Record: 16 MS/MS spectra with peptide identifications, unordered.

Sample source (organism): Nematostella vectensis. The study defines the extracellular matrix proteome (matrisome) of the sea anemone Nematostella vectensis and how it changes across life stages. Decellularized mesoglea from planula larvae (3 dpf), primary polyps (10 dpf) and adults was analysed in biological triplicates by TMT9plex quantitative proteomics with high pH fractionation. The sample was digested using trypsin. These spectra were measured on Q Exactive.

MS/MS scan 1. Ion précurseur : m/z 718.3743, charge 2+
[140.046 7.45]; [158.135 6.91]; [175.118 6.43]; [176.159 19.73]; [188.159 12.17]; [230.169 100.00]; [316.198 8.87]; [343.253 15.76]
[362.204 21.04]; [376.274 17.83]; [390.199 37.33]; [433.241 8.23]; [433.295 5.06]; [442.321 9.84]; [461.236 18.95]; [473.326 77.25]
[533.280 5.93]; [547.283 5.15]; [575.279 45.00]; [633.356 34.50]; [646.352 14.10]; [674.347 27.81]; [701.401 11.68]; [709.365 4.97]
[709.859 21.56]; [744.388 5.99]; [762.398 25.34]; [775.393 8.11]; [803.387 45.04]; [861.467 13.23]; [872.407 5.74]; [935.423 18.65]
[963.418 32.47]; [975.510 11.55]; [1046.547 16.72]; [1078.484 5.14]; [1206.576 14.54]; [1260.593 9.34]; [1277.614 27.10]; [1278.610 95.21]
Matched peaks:
m/z 376.274: y1 +K(+229.16)
m/z 473.326: y2 +P
m/z 633.356: y3 +C(+57.02)
m/z 762.398: y4 +E
m/z 861.467: y5 +V
m/z 975.510: y6 +N
m/z 1046.547: y7 +A
m/z 390.199: b1 +(+229.16)-C(+57.02)
m/z 461.236: b2 +A
m/z 575.279: b3 +N
m/z 674.347: b4 +V
m/z 803.387: b5 +E
m/z 963.418: b6 +C(+57.02)
m/z 744.388: y4-H2O
m/z 362.204: a1
m/z 433.241: a2
m/z 547.283: a3
m/z 646.352: a4
m/z 775.393: a5
m/z 935.423: a6
m/z 709.365: precursor-H2O 2+
m/z 709.859: precursor-NH3 2+
m/z 230.169: intact tag
Peptide matches:
1) (+229.16)-C(+57.02)ANVEC(+57.02)PK(+229.16) 0.99
Theoretical neutral mass: 1434.7365 Da
Protein match: Kazal-like domain-containing protein (NEMVEDRAFT_v1g183284, A7RY27)

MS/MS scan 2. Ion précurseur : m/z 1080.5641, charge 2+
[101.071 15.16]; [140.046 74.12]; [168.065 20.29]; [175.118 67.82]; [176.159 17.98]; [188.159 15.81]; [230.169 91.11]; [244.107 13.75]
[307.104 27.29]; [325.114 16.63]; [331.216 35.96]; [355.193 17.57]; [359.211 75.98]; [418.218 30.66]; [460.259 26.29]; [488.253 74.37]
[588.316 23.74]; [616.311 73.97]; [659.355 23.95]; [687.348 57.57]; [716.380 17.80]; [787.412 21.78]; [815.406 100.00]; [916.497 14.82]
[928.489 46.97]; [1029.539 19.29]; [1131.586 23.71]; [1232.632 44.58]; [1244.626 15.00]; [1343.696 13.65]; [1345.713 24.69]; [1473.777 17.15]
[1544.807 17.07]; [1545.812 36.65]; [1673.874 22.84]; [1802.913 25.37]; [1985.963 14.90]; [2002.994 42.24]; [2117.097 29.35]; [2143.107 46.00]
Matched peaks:
m/z 175.118: y1 +R
m/z 418.218: y3 +GW
m/z 659.355: y5 +QI
m/z 716.380: y6 +G
m/z 916.497: y8 +VT
m/z 1131.586: y10 +SQ
m/z 1232.632: y11 +T
m/z 1345.713: y12 +I
m/z 1473.777: y13 +Q
m/z 1544.807: y14 +A
m/z 359.211: b1 +(+229.16)-E
m/z 488.253: b2 +E
m/z 616.311: b3 +Q
m/z 687.348: b4 +A
m/z 815.406: b5 +Q
m/z 928.489: b6 +I
m/z 1029.539: b7 +T
m/z 1244.626: b9 +SQ
m/z 1343.696: b10 +V
m/z 331.216: a1
m/z 460.259: a2
m/z 588.316: a3
m/z 787.412: a5
m/z 244.107: internal GW
m/z 101.071: immonium Q
m/z 230.169: intact tag
Peptide matches:
1) (+229.16)-EEQAQITSQVTGQIGWR 0.99
Theoretical neutral mass: 2159.1174 Da
Protein match: MHD domain-containing protein (NEMVEDRAFT_v1g102934, A7S370)

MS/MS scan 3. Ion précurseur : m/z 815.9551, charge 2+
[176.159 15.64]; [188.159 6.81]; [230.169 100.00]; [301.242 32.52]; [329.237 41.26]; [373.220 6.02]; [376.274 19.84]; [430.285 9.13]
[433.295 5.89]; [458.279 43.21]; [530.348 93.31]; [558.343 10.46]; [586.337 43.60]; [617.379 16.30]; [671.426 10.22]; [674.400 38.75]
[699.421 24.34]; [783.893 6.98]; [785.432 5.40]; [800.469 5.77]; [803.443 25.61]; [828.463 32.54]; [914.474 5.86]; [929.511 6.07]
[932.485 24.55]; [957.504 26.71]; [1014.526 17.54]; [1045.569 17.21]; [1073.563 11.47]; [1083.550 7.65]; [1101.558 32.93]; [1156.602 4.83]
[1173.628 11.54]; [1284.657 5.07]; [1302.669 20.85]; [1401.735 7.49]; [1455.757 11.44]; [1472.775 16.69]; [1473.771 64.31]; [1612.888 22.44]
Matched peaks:
m/z 376.274: y1 +K(+229.16)
m/z 433.295: y2 +G
m/z 530.348: y3 +P
m/z 617.379: y4 +S
m/z 674.400: y5 +G
m/z 803.443: y6 +E
m/z 932.485: y7 +E
m/z 1045.569: y8 +L
m/z 1173.628: y9 +Q
m/z 1302.669: y10 +E
m/z 329.237: b1 +(+229.16)-V
m/z 458.279: b2 +E
m/z 586.337: b3 +Q
m/z 699.421: b4 +L
m/z 828.463: b5 +E
m/z 957.504: b6 +E
m/z 1014.526: b7 +G
m/z 1101.558: b8 +S
m/z 785.432: y6-H2O
m/z 914.474: y7-H2O
m/z 1156.602: y9-NH3
m/z 1284.657: y10-H2O
m/z 1083.550: b8-H2O
m/z 301.242: a1
m/z 430.285: a2
m/z 558.343: a3
m/z 671.426: a4
m/z 800.469: a5
m/z 929.511: a6
m/z 1073.563: a8
m/z 230.169: intact tag
Peptide matches:
1) (+229.16)-VEQLEEGSPGK(+229.16) 0.99
Theoretical neutral mass: 1629.8979 Da
Protein match: thioredoxin-disulfide reductase (NADPH) (NEMVEDRAFT_v1g188544, A7SDH7)

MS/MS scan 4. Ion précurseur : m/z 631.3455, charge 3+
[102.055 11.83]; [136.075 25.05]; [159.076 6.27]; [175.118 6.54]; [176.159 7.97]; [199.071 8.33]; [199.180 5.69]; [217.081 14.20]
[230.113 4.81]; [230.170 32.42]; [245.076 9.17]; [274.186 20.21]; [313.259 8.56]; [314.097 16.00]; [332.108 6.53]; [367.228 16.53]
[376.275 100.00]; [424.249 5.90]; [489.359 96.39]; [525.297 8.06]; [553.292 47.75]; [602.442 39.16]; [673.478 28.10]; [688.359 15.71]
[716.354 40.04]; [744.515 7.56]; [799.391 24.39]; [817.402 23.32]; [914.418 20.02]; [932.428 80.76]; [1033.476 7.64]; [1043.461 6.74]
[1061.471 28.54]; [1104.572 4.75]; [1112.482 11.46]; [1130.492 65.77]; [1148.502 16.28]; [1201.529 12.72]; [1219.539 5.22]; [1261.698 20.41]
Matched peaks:
m/z 376.275: y1 +K(+229.16)
m/z 489.359: y2 +I
m/z 602.442: y3 +L
m/z 673.478: y4 +A
m/z 744.515: y5 +A
m/z 367.228: b1 +(+229.16)-H
m/z 424.249: b2 +G
m/z 553.292: b3 +E
m/z 716.354: b4 +Y
m/z 817.402: b5 +T
m/z 932.428: b6 +D
m/z 1061.471: b7 +E
m/z 1148.502: b8 +S
m/z 1219.539: b9 +A
m/z 799.391: b5-H2O
m/z 914.418: b6-H2O
m/z 1043.461: b7-H2O
m/z 1130.492: b8-H2O
m/z 1201.529: b9-H2O
m/z 525.297: a3
m/z 688.359: a4
m/z 1033.476: a7
m/z 159.076: internal SA
m/z 199.071: internal TD-H2O
m/z 217.081: internal TD
m/z 230.113: internal SAA
m/z 245.076: internal DE
m/z 314.097: internal DES-H2O
m/z 332.108: internal DES
m/z 102.055: immonium E
m/z 136.075: immonium Y
m/z 230.170: intact tag
Peptide matches:
1) (+229.16)-HGEYTDESAALIK(+229.16) 0.99
Theoretical neutral mass: 1891.0093 Da
Protein match: FERM domain-containing protein (NEMVEDRAFT_v1g247943, A7SXF9)

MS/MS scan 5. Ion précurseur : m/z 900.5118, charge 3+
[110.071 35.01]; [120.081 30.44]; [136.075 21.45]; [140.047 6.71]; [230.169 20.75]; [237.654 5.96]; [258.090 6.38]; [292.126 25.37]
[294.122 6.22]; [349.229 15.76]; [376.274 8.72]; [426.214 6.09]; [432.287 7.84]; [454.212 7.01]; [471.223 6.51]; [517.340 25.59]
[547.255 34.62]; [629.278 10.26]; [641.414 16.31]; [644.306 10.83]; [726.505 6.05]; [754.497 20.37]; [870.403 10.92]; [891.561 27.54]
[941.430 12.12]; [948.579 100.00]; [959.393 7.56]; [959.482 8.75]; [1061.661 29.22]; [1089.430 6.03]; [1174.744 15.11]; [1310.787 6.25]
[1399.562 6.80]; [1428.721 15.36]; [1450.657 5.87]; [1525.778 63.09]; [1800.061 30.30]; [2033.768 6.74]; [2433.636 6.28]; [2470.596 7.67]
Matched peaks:
m/z 959.482: y8
m/z 1428.721: y12
m/z 1525.778: y13 +P
m/z 641.414: b4
m/z 754.497: b5 +I
m/z 891.561: b6 +H
m/z 948.579: b7 +G
m/z 1061.661: b8 +L
m/z 1174.744: b9 +L
m/z 726.505: a5
m/z 258.090: internal PC(+57.02)
m/z 454.212: internal PPC(+57.02)V
m/z 110.071: immonium H
m/z 230.169: intact tag
Peptide matches:
1) (+229.16)-QILGIHGLLPPC(+57.02)VISQEIQAQR 0.90
Theoretical neutral mass: 2698.5155 Da

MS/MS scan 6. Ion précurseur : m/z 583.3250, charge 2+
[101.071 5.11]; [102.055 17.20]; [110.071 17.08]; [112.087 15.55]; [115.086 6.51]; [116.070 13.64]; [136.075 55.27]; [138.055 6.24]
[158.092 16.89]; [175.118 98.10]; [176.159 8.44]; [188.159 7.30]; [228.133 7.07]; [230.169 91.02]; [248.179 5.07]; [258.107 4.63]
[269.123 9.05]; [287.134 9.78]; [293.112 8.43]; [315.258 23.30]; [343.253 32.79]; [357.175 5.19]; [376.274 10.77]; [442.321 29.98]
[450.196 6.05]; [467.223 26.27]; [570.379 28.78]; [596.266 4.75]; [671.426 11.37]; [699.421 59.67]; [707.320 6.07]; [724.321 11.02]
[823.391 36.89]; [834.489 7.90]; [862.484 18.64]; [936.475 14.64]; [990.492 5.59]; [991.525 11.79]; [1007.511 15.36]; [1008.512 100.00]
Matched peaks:
m/z 175.118: y1 +R
m/z 467.223: y3 +YE
m/z 596.266: y4 +E
m/z 724.321: y5 +Q
m/z 823.391: y6 +V
m/z 343.253: b1 +(+229.16)-I
m/z 442.321: b2 +V
m/z 570.379: b3 +Q
m/z 699.421: b4 +E
m/z 862.484: b5 +Y
m/z 991.525: b6 +E
m/z 158.092: y1-NH3
m/z 287.134: y2-NH3
m/z 450.196: y3-NH3
m/z 315.258: a1
m/z 671.426: a4
m/z 834.489: a5
m/z 228.133: internal VQ
m/z 258.107: internal QE
m/z 293.112: internal EY
m/z 357.175: internal VQE
m/z 101.071: immonium Q
m/z 102.055: immonium E
m/z 112.087: immonium R-NH3
m/z 136.075: immonium Y
m/z 230.169: intact tag
Peptide matches:
1) (+229.16)-IVQEYER 0.99
Theoretical neutral mass: 1164.6342 Da

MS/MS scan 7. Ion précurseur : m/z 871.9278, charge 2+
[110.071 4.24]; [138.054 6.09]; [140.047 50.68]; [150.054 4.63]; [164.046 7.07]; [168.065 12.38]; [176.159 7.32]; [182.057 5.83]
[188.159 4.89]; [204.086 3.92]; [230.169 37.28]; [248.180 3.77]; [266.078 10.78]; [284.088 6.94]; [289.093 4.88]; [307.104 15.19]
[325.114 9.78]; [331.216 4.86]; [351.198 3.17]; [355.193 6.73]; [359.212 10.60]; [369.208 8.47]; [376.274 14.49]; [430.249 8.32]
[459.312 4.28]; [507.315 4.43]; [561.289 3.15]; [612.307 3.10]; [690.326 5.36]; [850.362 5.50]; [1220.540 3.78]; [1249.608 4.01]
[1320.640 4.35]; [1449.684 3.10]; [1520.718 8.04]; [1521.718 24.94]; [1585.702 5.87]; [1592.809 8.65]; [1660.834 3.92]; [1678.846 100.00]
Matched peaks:
m/z 376.274: y1 +K(+229.16)
m/z 359.212: b1 +(+229.16)-E
m/z 430.249: b2 +A
m/z 561.289: b3 +M
m/z 690.326: b4 +E
m/z 850.362: b5 +C(+57.02)
m/z 1220.540: b8 +IQE
m/z 459.312: y2-CH4SO
m/z 1249.608: y8-CH4SO
m/z 1320.640: y9-CH4SO
m/z 331.216: a1
m/z 230.169: intact tag
Peptide matches:
1) (+229.16)-EAMEC(+57.02)IQEM(+15.99)K(+229.16) 0.90
Theoretical neutral mass: 1741.8455 Da
Protein match: Eukaryotic translation initiation factor 4 gamma 2 (NEMVEDRAFT_v1g130495, A7ST03)

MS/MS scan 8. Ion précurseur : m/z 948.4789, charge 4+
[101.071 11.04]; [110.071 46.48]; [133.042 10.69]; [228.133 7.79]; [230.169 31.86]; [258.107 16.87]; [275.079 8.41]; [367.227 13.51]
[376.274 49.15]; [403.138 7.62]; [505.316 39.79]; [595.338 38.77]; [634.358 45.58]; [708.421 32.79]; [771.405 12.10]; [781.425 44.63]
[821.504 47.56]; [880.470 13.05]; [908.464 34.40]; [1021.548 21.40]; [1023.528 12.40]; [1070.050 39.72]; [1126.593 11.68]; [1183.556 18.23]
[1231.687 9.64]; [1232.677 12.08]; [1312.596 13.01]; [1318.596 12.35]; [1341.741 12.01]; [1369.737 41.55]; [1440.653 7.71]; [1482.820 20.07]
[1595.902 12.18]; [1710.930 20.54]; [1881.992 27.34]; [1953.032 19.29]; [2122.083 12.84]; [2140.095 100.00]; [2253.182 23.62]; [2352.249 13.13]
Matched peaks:
m/z 376.274: y1 +K(+229.16)
m/z 505.316: y2 +E
m/z 634.358: y3 +E
m/z 781.425: y4 +F
m/z 1023.528: y6 +NQ
m/z 1183.556: y7 +C(+57.02)
m/z 1312.596: y8 +E
m/z 1440.653: y9 +Q
m/z 367.227: b1 +(+229.16)-H
m/z 595.338: b3 +ID
m/z 708.421: b4 +I
m/z 821.504: b5 +L
m/z 1232.677: b9
m/z 1369.737: b10 +H
m/z 1482.820: b11 +I
m/z 1595.902: b12 +L
m/z 1710.930: b13 +D
m/z 1881.992: b15 +GN
m/z 1953.032: b16 +A
m/z 1070.050: b18 2+ +AD
m/z 1126.593: b19 2+ +L
m/z 2122.083: b18-NH3
m/z 1341.741: a10
m/z 228.133: internal VQ
m/z 258.107: internal QE
m/z 275.079: internal C(+57.02)N
m/z 403.138: internal C(+57.02)NQ
m/z 101.071: immonium Q
m/z 110.071: immonium H
m/z 133.042: immonium C(cam)
m/z 230.169: intact tag
Peptide matches:
1) (+229.16)-HIDILPENAHILDGNAADLVQEC(+57.02)NQFEEK(+229.16) 0.99
Theoretical neutral mass: 3789.9038 Da

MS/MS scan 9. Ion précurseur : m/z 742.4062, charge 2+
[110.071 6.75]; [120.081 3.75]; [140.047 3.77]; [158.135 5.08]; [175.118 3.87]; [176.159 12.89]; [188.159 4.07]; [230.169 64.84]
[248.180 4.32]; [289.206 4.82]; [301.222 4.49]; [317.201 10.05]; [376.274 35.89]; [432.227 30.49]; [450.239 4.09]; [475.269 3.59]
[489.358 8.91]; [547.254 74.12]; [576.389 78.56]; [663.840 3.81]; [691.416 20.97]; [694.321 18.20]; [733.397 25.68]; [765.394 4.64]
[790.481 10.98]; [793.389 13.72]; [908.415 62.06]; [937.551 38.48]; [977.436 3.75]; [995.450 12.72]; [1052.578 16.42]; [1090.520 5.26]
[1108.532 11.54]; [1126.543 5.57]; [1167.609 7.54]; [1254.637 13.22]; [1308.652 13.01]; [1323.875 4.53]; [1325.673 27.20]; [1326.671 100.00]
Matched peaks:
m/z 376.274: y1 +K(+229.16)
m/z 489.358: y2 +L
m/z 576.389: y3 +S
m/z 691.416: y4 +D
m/z 790.481: y5 +V
m/z 937.551: y6 +F
m/z 1052.578: y7 +D
m/z 1167.609: y8 +D
m/z 317.201: b1 +(+229.16)-S
m/z 432.227: b2 +D
m/z 547.254: b3 +D
m/z 694.321: b4 +F
m/z 793.389: b5 +V
m/z 908.415: b6 +D
m/z 995.450: b7 +S
m/z 1108.532: b8 +L
m/z 977.436: b7-H2O
m/z 1090.520: b8-H2O
m/z 289.206: a1
m/z 765.394: a5
m/z 733.397: precursor-H2O 2+
m/z 120.081: immonium F
m/z 230.169: intact tag
Peptide matches:
1) (+229.16)-SDDFVDSLK(+229.16) 0.99
Theoretical neutral mass: 1482.7972 Da
Protein match: EF-hand domain-containing protein (NEMVEDRAFT_v1g236688, A7RVT6)

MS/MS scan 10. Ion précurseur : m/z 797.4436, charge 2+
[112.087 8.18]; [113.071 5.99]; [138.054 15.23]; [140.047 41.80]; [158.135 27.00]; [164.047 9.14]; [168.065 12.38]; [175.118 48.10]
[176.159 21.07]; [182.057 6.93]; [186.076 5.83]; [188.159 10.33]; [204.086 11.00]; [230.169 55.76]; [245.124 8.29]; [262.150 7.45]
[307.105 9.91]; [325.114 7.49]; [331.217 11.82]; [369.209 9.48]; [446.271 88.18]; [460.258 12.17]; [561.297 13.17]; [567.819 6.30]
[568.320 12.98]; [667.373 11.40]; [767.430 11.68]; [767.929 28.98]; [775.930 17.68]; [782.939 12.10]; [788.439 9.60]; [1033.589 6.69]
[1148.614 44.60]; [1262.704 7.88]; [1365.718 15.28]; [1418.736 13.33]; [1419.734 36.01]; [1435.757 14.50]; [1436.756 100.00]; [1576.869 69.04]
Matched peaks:
m/z 175.118: y1 +R
m/z 262.150: y2 +S
m/z 446.271: y4 +LA
m/z 561.297: y5 +D
m/z 567.819: y8 2+ +SK(+229.16)E
m/z 331.217: b1 +(+229.16)-T
m/z 460.258: b2 +E
m/z 1033.589: b5 +SK(+229.16)E
m/z 1148.614: b6 +D
m/z 245.124: y2-NH3
m/z 788.439: precursor-H2O 2+
m/z 112.087: immonium R-NH3
m/z 230.169: intact tag
Peptide matches:
1) (+229.16)-TESK(+229.16)EDLASR 0.99
Theoretical neutral mass: 1592.8775 Da
Protein match: VWFA domain-containing protein (NEMVEDRAFT_v1g207953, A7S7E3)

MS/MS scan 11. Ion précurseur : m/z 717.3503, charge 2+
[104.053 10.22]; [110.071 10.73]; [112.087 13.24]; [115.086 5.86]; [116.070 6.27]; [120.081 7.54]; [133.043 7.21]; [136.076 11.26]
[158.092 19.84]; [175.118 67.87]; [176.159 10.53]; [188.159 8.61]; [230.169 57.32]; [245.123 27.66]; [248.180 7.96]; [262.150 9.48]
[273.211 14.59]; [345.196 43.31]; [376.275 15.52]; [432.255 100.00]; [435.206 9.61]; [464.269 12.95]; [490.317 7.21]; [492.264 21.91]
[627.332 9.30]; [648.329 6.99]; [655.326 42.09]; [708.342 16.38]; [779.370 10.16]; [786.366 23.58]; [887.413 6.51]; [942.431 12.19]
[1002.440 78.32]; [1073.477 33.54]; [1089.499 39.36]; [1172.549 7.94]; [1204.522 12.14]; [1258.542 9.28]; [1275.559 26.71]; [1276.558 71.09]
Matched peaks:
m/z 175.118: y1 +R
m/z 262.150: y2 +S
m/z 432.255: y4 +AV
m/z 648.329: y6 +TD
m/z 779.370: y7 +M
m/z 942.431: y8 +Y
m/z 1089.499: y9 +F
m/z 345.196: b1 +(+229.16)-D
m/z 492.264: b2 +F
m/z 655.326: b3 +Y
m/z 786.366: b4 +M
m/z 887.413: b5 +T
m/z 1002.440: b6 +D
m/z 1073.477: b7 +A
m/z 1172.549: b8 +V
m/z 158.092: y1-NH3
m/z 245.123: y2-NH3
m/z 464.269: a2
m/z 627.332: a3
m/z 708.342: precursor-H2O 2+
m/z 104.053: immonium M
m/z 112.087: immonium R-NH3
m/z 120.081: immonium F
m/z 136.076: immonium Y
m/z 230.169: intact tag
Peptide matches:
1) (+229.16)-DFYMTDAVSR 0.99
Theoretical neutral mass: 1432.6860 Da
Protein match: NADH-ubiquinone oxidoreductase 75 kDa subunit, mitochondrial (NEMVEDRAFT_v1g226219, A7RI03)

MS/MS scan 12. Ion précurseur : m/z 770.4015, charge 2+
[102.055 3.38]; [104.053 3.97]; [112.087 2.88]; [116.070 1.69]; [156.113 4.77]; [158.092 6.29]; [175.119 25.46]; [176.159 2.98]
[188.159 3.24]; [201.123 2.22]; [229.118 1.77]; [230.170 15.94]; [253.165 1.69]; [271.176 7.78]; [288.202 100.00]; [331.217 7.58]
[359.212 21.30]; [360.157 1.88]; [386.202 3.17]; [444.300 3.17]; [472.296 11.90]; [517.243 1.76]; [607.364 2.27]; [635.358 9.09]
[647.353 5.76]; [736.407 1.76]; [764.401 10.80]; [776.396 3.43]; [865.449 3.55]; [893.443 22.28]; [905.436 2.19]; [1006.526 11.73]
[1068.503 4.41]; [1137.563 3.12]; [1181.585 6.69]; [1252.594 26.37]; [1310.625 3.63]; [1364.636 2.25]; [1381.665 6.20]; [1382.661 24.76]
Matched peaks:
m/z 175.119: y1 +R
m/z 288.202: y2 +L
m/z 647.353: y5 +LMD
m/z 776.396: y6 +E
m/z 905.436: y7 +E
m/z 1068.503: y8 +Y
m/z 1181.585: y9 +L
m/z 359.212: b1 +(+229.16)-E
m/z 472.296: b2 +L
m/z 635.358: b3 +Y
m/z 764.401: b4 +E
m/z 893.443: b5 +E
m/z 1006.526: b6 +L
m/z 1137.563: b7 +M
m/z 1252.594: b8 +D
m/z 158.092: y1-NH3
m/z 271.176: y2-NH3
m/z 386.202: y3-NH3
m/z 517.243: y4-NH3
m/z 331.217: a1
m/z 444.300: a2
m/z 607.364: a3
m/z 736.407: a4
m/z 865.449: a5
m/z 201.123: internal DL-CO
m/z 229.118: internal DL
m/z 360.157: internal LMD
m/z 102.055: immonium E
m/z 104.053: immonium M
m/z 112.087: immonium R-NH3
m/z 230.170: intact tag
Peptide matches:
1) (+229.16)-ELYEELMDLR 0.99
Theoretical neutral mass: 1538.7853 Da
Protein match: Uncharacterized protein (NEMVEDRAFT_v1g215617, A7SPX5)

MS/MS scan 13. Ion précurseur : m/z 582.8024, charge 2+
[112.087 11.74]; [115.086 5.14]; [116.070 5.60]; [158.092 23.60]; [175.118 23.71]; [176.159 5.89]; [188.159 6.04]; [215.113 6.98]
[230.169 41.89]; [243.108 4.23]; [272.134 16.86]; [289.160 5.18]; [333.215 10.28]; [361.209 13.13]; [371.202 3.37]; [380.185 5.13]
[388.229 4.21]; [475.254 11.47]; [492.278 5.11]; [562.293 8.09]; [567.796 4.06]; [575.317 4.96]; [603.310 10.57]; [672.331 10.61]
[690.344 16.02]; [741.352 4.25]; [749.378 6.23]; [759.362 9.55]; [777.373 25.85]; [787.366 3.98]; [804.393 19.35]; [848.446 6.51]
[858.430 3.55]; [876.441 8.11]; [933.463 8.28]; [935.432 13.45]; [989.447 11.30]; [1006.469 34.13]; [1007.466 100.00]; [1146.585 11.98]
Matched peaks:
m/z 175.118: y1 +R
m/z 289.160: y3 +GG
m/z 388.229: y4 +V
m/z 562.293: y6 +SS
m/z 804.393: y8 +NQ
m/z 361.209: b1 +(+229.16)-M
m/z 475.254: b2 +N
m/z 603.310: b3 +Q
m/z 690.344: b4 +S
m/z 777.373: b5 +S
m/z 876.441: b6 +V
m/z 933.463: b7 +G
m/z 158.092: y1-NH3
m/z 215.113: y2-NH3
m/z 272.134: y3-NH3
m/z 371.202: y4-NH3
m/z 787.366: y8-NH3
m/z 672.331: b4-H2O
m/z 759.362: b5-H2O
m/z 858.430: b6-H2O
m/z 333.215: a1
m/z 575.317: a3
m/z 749.378: a5
m/z 848.446: a6
m/z 243.108: internal NQ
m/z 112.087: immonium R-NH3
m/z 230.169: intact tag
Peptide matches:
1) (+229.16)-MNQSSVGGR 0.99
Theoretical neutral mass: 1163.5920 Da
Protein match: RRM domain-containing protein (NEMVEDRAFT_v1g133819, A7SV94)

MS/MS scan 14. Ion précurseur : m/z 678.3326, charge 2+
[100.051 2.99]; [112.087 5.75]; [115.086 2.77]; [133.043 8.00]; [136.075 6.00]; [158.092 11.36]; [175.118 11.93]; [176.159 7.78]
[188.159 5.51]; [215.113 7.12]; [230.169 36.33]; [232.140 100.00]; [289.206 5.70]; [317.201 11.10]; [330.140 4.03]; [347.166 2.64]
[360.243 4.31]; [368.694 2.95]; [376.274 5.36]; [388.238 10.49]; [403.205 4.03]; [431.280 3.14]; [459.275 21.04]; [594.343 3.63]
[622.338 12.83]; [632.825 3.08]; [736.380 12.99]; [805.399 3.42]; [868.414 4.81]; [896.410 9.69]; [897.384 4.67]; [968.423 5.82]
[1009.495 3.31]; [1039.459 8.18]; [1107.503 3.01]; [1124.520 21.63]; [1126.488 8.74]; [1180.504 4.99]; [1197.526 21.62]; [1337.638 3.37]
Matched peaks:
m/z 175.118: y1 +R
m/z 232.140: y2 +G
m/z 347.166: y3 +D
m/z 897.384: y7
m/z 968.423: y8 +A
m/z 1039.459: y9 +A
m/z 317.201: b1 +(+229.16)-S
m/z 388.238: b2 +A
m/z 459.275: b3 +A
m/z 622.338: b4 +Y
m/z 736.380: b5 +N
m/z 896.410: b6 +C(+57.02)
m/z 1009.495: b7 +L
m/z 1124.520: b8 +D
m/z 158.092: y1-NH3
m/z 215.113: y2-NH3
m/z 330.140: y3-NH3
m/z 1107.503: b8-NH3
m/z 289.206: a1
m/z 360.243: a2
m/z 431.280: a3
m/z 594.343: a4
m/z 868.414: a6
m/z 112.087: immonium R-NH3
m/z 133.043: immonium C(cam)
m/z 136.075: immonium Y
m/z 230.169: intact tag
Peptide matches:
1) (+229.16)-SAAYNC(+57.02)LDGR 0.99
Theoretical neutral mass: 1354.6502 Da
Protein match: Uncharacterized protein (NEMVEDRAFT_v1g91061, A7RRW9)

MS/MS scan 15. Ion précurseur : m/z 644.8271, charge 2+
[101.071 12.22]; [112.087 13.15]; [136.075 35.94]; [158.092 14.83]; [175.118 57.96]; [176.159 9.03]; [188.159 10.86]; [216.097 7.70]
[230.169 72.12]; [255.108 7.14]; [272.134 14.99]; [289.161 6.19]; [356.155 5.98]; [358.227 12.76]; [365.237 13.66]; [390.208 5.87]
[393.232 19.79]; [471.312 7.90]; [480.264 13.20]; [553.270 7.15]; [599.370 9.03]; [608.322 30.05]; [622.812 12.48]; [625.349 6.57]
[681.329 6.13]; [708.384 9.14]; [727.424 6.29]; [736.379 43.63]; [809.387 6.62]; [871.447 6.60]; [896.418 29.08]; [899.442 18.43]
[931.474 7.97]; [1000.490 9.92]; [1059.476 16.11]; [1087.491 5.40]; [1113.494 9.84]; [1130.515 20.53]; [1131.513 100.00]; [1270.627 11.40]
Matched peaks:
m/z 175.118: y1 +R
m/z 289.161: y2 +N
m/z 390.208: y3 +T
m/z 553.270: y4 +Y
m/z 681.329: y5 +Q
m/z 809.387: y6 +Q
m/z 896.418: y7 +S
m/z 393.232: b1 +(+229.16)-Y
m/z 480.264: b2 +S
m/z 608.322: b3 +Q
m/z 736.379: b4 +Q
m/z 899.442: b5 +Y
m/z 1000.490: b6 +T
m/z 158.092: y1-NH3
m/z 272.134: y2-NH3
m/z 365.237: a1
m/z 708.384: a4
m/z 871.447: a5
m/z 216.097: internal SQ
m/z 101.071: immonium Q
m/z 112.087: immonium R-NH3
m/z 136.075: immonium Y
m/z 230.169: intact tag
Peptide matches:
1) (+229.16)-YSQQYTNR 0.99
Theoretical neutral mass: 1287.6411 Da
Protein match: Magnesium transporter protein 1 (NEMVEDRAFT_v1g207418, A7S666)

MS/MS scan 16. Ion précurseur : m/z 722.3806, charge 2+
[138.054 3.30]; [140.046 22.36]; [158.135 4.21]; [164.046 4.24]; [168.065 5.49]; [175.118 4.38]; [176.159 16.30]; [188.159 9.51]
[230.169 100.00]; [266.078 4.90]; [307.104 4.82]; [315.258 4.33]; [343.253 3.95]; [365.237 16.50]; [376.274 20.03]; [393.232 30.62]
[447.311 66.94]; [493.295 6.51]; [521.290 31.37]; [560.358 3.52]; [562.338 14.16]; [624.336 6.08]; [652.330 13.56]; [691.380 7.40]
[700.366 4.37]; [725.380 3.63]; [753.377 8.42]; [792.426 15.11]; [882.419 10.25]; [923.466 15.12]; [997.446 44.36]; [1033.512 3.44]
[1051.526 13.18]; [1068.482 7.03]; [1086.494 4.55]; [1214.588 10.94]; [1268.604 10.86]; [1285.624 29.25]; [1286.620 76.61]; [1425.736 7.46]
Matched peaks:
m/z 376.274: y1 +K(+229.16)
m/z 447.311: y2 +A
m/z 562.338: y3 +D
m/z 691.380: y4 +E
m/z 792.426: y5 +T
m/z 923.466: y6 +M
m/z 1051.526: y7 +Q
m/z 393.232: b1 +(+229.16)-Y
m/z 521.290: b2 +Q
m/z 652.330: b3 +M
m/z 753.377: b4 +T
m/z 882.419: b5 +E
m/z 997.446: b6 +D
m/z 1068.482: b7 +A
m/z 1033.512: y7-H2O
m/z 365.237: a1
m/z 493.295: a2
m/z 624.336: a3
m/z 725.380: a4
m/z 230.169: intact tag
Peptide matches:
1) (+229.16)-YQMTEDAK(+229.16) 0.99
Theoretical neutral mass: 1442.7481 Da
Protein match: Cell division cycle 5-related protein (cdc5l, A7SD85)